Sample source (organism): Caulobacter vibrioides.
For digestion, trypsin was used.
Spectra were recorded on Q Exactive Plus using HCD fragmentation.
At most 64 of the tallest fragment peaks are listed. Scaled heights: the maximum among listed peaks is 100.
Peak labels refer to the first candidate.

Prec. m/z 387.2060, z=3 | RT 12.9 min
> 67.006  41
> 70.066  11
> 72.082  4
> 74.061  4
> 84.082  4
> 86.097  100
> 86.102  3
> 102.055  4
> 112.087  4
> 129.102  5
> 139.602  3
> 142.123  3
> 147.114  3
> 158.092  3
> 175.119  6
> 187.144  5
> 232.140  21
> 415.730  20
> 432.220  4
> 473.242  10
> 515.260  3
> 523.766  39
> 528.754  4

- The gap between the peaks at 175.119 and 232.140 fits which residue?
  Between the peaks lies a gap of 57.021, matching glycine (G), for which the residue mass is 57.021.

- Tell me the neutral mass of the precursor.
  The expression (m/z − 1.00728) × 3 evaluates to 1158.596 Da.

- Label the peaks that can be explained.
  74.061 T immonium, 86.097 L/I immonium, 102.055 E immonium, 112.087 R-NH3 immonium, 158.092 y1-NH3, 175.119 y1, 187.144 a2, 232.140 y2, 415.730 y7++, 432.220 y4, 473.242 y8++, 523.766 y9++

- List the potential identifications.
  LTDREIAEGR
Assignment confidence: high